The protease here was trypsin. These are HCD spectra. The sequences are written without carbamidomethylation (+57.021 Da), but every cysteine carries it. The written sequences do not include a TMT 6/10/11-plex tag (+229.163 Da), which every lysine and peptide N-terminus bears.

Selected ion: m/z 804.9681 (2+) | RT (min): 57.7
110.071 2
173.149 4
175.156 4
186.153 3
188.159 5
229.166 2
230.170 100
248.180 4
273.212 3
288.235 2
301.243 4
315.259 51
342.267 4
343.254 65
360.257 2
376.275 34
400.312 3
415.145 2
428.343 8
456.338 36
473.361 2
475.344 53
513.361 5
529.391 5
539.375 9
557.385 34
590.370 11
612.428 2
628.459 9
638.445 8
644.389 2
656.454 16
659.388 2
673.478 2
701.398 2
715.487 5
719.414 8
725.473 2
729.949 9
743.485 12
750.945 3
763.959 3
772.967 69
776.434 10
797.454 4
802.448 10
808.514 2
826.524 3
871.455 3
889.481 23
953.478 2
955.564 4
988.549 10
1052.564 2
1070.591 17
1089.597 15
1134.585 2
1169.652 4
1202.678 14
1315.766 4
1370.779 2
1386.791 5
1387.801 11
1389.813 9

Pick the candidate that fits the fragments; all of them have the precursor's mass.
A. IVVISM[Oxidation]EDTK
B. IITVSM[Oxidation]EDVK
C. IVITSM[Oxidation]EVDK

B
Matching the b and y ions to the spectrum gives 2 for A, 11 for B and 7 for C.

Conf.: high
Fragment matches: 230.170 -> whole tag, 772.967 -> p-64^2+, 343.254 -> b1, 475.344 -> y2, 315.259 -> a1, 456.338 -> b2, 557.385 -> b3, 376.275 -> y1, 889.481 -> y6-64, 1070.591 -> b8-64, 656.454 -> b4, 1089.597 -> y8-64, 1202.678 -> y9-64, 743.485 -> b5, 590.370 -> y3, 988.549 -> y7-64, 802.448 -> y5-64, 628.459 -> a4, 539.375 -> b3-18, 428.343 -> a2, 638.445 -> b4-18, 719.414 -> y4, 529.391 -> a3, 715.487 -> a5, 955.564 -> b7-64, 826.524 -> b6-64, 1134.585 -> b8, 953.478 -> y6, 701.398 -> y4-18, 725.473 -> b5-18